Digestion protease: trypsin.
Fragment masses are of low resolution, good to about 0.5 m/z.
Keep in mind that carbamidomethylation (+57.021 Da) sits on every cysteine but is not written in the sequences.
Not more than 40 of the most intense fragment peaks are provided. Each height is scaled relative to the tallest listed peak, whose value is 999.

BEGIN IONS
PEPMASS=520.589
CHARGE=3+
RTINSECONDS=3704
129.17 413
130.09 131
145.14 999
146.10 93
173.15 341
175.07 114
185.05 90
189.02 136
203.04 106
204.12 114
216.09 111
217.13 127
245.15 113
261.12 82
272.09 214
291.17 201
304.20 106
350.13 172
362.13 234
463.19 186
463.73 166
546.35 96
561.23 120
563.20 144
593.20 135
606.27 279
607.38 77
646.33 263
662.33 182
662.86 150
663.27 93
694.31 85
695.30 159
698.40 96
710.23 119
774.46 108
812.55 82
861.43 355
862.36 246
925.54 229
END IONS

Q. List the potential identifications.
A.
1. TASDFISKM[+15.9949]QYPR (99%)

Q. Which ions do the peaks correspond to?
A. 145.14 -> a2, 173.15 -> b2, 175.07 -> y1, 272.09 -> y2, 362.13 -> b7²⁺, 463.73 -> y7²⁺, 563.20 -> y4, 593.20 -> y9²⁺, 694.31 -> y11²⁺, 710.23 -> y5, 925.54 -> y7

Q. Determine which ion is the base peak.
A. m/z 145.14 represents a2, namely the first 2 residues (TA), charge 1+, minus CO.

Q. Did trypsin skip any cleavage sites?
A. Yes, 1; the enzyme did not cut after K8.